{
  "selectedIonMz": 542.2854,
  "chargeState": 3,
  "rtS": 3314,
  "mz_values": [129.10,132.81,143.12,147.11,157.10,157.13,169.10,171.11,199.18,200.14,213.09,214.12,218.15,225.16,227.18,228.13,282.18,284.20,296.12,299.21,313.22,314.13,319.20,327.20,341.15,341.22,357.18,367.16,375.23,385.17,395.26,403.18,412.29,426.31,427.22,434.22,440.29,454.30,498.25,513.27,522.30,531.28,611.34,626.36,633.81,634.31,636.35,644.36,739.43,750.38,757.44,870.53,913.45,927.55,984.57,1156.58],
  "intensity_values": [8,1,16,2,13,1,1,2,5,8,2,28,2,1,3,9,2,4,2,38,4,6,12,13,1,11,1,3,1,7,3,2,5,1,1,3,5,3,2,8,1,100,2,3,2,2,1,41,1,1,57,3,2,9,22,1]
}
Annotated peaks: {"157.10": "b2", "341.22": "b4", "228.13": "b3", "200.14": "a3", "129.10": "a2", "313.22": "a4", "913.45": "y7", "634.31": "y10-NH3 2+", "633.81": "y10-H2O 2+", "750.38": "y6", "522.30": "y4", "375.23": "y3", "1156.58": "y9", "636.35": "y5"}
Rank 1: GVALQDKYNNFISR
Conf.: probable, 90%
Other candidates: none found
Modifications: none | Molecular formula: C72H113N21O22 | Calculated mass: 1623.8369 Da | Intensity explained: 13% | Protein: Putative lipoprotein (PBR_1964, D8DWD4) | Organism: Segatella baroniae
Apparently also in the isolation window: VGGIIIPDTAK, charge 2, m/z 542.32; its peaks: y1 147.11, b3 214.12, y2 218.15, y3 319.20, b4 327.20, y4 434.22, b5 440.29, y5 531.28, y6 644.36, y7 757.44, y8 870.53, y9 927.55, y10 984.57

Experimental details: The sample is from Segatella baroniae B14. Peptides were produced with trypsin as the protease. Mass spectrometer: Q Exactive HF. Fragmentation method: HCD.